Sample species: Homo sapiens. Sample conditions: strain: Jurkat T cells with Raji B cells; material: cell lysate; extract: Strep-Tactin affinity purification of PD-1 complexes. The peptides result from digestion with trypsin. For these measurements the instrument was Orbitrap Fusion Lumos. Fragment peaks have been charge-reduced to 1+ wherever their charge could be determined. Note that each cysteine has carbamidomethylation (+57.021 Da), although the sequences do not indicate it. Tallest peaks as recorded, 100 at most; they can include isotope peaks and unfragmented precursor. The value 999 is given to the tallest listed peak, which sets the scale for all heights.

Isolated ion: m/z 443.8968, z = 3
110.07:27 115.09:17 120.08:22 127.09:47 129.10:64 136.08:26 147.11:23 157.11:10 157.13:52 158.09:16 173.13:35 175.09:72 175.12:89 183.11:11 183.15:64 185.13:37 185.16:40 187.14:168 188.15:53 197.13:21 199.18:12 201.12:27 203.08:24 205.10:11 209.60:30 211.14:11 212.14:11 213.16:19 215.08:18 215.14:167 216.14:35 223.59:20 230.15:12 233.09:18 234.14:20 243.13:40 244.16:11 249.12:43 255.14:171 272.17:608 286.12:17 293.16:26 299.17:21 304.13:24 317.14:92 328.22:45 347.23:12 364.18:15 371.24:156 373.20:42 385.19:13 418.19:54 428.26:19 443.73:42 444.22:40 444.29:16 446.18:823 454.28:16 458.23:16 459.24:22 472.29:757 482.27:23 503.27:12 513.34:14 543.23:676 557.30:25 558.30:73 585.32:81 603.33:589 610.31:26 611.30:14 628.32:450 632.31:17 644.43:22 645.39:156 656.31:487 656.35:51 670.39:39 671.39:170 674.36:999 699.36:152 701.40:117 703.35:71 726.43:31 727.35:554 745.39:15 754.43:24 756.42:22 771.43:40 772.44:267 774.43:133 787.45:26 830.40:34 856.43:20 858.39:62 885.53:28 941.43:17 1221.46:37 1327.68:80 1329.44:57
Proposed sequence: RCEPIAMTVPR
ID confidence: 99%
Could also be: none in contention
Chemical formula: C55H96N18O16S2 | Calculated mass: 1328.6693 Da | Share of listed intensity explained: 73% | Bond coverage: 9 of 10 | Protein: Coronin-1A (CORO1A, P31146) | Protein positions: 344-354 | Organism: Homo sapiens | Order taken from the database: R1-C2
Annotated peaks: 157.11 -> y1-H2O, 157.13 -> int. IA-CO, 158.09 -> y1-NH3, 173.13 -> int. TV-CO, 175.09 -> int. AM-CO, 175.12 -> y1, 183.11 -> int. TV-H2O, 183.15 -> int. PI-CO, 185.13 -> int. IA, 197.13 -> int. VP, 201.12 -> int. TV, 203.08 -> int. AM, 205.10 -> int. MT-CO, 211.14 -> int. PI, 215.08 -> int. MT-H2O, 223.59 -> b3(2+), 233.09 -> int. MT, 255.14 -> y2-NH3, 272.17 -> y2, 286.12 -> int. AMT-H2O, 293.16 -> y5-H2O(2+), 304.13 -> int. AMT, 317.14 -> b2, 364.18 -> b6(2+), 371.24 -> y3, 418.19 -> a3, 446.18 -> b3, 454.28 -> y4-H2O, 472.29 -> y4, 543.23 -> b4, 585.32 -> y5-H2O, 603.33 -> y5, 628.32 -> a5, 656.31 -> b5, 656.35 -> y6-H2O, 674.36 -> y6, 699.36 -> a6, 727.35 -> b6, 787.45 -> y7, 830.40 -> a7, 858.39 -> b7, 941.43 -> b8-H2O